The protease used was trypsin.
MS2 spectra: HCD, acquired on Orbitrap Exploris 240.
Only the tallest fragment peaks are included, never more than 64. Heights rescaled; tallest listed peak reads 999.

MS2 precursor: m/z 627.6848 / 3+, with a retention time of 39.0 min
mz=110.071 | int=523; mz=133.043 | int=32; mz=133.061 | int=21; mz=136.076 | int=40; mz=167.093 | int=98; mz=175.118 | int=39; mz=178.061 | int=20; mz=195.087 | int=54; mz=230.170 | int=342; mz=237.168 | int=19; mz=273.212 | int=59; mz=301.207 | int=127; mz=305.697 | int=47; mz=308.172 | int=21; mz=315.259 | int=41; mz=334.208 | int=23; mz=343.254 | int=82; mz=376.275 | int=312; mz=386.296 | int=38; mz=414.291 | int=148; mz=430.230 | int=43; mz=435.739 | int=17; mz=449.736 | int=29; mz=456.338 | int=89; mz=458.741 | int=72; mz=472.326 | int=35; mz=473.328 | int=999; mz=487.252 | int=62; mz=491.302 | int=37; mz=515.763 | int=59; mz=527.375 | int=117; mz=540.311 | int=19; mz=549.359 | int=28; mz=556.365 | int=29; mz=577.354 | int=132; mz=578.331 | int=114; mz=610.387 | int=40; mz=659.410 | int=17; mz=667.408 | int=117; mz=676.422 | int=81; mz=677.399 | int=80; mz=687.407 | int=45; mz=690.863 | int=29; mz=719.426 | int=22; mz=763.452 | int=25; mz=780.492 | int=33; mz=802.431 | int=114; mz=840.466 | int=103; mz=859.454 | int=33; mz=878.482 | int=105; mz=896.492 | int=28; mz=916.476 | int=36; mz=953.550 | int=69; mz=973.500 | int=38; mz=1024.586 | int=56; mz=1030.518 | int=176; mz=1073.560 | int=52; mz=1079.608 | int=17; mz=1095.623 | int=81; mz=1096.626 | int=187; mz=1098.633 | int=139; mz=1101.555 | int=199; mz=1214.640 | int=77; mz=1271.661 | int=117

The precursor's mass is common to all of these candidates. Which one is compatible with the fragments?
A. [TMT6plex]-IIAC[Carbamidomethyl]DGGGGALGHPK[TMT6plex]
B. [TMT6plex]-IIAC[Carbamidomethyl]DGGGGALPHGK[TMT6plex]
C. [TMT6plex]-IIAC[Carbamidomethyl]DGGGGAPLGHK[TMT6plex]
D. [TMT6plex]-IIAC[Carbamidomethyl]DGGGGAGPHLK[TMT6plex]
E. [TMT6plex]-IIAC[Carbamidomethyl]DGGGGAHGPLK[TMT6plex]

Select A ([TMT6plex]-IIAC[Carbamidomethyl]DGGGGALGHPK[TMT6plex]). Matching the b and y ions to the spectrum gives 22 for A, 17 for B, 14 for C, 14 for D and 14 for E.

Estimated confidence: 99%
Peak annotations:
110.07 immonium H
133.04 immonium C(cam)
167.09 int. GH-CO
195.09 int. GH
230.17 whole tag
237.17 y2 2+
305.70 y3 2+
308.17 int. LGH
315.26 a1
334.21 y4 2+
343.25 b1
376.28 y1
456.34 b2
473.33 y2
527.38 b3
540.31 y10 2+
610.39 y3
659.41 a4
667.41 y4
687.41 b4
780.49 y5
802.43 b5
859.45 b6
916.48 b7
973.50 b8
1030.52 b9
1073.56 a10
1079.61 y10
1101.56 b10
1214.64 b11
1271.66 b12
Probably mixed in: [TMT6plex]-ALYVSDK[TMT6plex]/2 at m/z 627.38, with b2 414.29, y2 491.30, b3 577.35, y3 578.33, b4 676.42, y4 677.40, b5 763.45, y5 840.47, b6 878.48, y6 953.55